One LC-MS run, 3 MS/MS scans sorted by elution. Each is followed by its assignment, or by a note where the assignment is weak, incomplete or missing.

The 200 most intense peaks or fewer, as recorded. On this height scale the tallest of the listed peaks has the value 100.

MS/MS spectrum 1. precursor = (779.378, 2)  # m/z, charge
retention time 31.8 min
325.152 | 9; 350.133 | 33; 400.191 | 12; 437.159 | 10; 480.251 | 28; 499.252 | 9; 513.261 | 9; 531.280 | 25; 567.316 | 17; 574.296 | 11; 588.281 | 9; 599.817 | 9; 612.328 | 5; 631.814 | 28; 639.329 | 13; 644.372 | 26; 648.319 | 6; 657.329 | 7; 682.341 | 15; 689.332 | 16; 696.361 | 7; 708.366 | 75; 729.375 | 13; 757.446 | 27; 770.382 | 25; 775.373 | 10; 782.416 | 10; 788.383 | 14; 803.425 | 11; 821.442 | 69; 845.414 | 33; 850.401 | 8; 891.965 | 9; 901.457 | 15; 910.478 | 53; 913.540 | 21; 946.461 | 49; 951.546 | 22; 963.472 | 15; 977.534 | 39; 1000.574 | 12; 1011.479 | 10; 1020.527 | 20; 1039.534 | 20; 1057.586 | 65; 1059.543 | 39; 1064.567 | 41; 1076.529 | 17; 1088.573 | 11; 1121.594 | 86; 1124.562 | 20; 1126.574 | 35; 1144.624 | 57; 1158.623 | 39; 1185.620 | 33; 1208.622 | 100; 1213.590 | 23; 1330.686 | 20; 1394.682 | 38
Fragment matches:
* 480.25 = y4
* 708.37 = y6
* 821.44 = y7
* 977.53 = y8
* 1064.57 = y9
* 1121.59 = y10
* 1208.62 = y11
* 1394.68 = y13
* 350.13 = b3
* 437.16 = b4
* 850.40 = b8
* 963.47 = b9
* 531.28 = y5-CH4SO
* 757.45 = y7-CH4SO
* 803.43 = y7-H2O
* 913.54 = y8-CH4SO
* 1000.57 = y9-CH4SO
* 1057.59 = y10-CH4SO
* 1144.62 = y11-CH4SO
* 1330.69 = y13-CH4SO
* 689.33 = y13-NH3++
* 946.46 = b9-NH3
* 770.38 = parent-H2O++
ID: YGESGSK[Formyl]LIDM[Oxidation]SVK
Estimated confidence: 0.90
Species: Arabidopsis thaliana

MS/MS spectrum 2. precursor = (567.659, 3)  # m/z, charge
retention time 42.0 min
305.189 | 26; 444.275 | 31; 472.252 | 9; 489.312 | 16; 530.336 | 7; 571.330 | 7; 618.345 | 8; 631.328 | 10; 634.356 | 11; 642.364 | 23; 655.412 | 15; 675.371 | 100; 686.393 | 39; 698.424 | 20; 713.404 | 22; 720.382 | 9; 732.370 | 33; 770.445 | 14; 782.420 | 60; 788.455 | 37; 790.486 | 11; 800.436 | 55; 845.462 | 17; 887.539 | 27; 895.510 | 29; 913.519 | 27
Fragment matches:
* 489.31 = y5
* 618.35 = y6
* 675.37 = y7
* 788.46 = y8
* 571.33 = b6
* 642.36 = b7
* 713.40 = b8
* 800.44 = b9
* 913.52 = b10
* 770.45 = y8-H2O
* 782.42 = b9-H2O
* 895.51 = b10-H2O
ID: VAMIGVAASLLGEALTGK
Estimated confidence: 0.75
Other candidates: another sequence or form - 0.25

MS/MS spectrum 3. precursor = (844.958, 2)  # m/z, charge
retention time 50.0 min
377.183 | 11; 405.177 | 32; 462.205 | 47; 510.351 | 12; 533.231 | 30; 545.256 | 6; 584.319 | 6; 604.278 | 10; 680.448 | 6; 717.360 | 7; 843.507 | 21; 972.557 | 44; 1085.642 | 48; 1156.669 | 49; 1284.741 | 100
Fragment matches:
* 510.35 = y4
* 680.45 = y6
* 972.56 = y8
* 1085.64 = y9
* 1156.67 = y10
* 1284.74 = y12
* 405.18 = b4
* 462.21 = b5
* 533.23 = b6
* 604.28 = b7
* 717.36 = b8
* 377.18 = a4
ID: [Formyl]-YGGVGAAIEYAVLHLK
Estimated confidence: 0.40
Other candidates: another sequence or form - 0.60

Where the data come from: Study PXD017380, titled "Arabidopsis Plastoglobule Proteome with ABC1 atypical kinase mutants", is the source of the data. Material from Arabidopsis thaliana was analysed. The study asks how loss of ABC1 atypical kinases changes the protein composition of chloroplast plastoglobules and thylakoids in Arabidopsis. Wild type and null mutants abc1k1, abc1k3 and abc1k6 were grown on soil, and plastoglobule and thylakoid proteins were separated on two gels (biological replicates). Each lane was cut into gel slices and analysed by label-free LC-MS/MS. Experimental condition: strain: Col-0; time: 2.5 weeks growth; medium: soil, 16 hour photoperiod. Proteolysis: trypsin. The mass spectrometer was Q Exactive.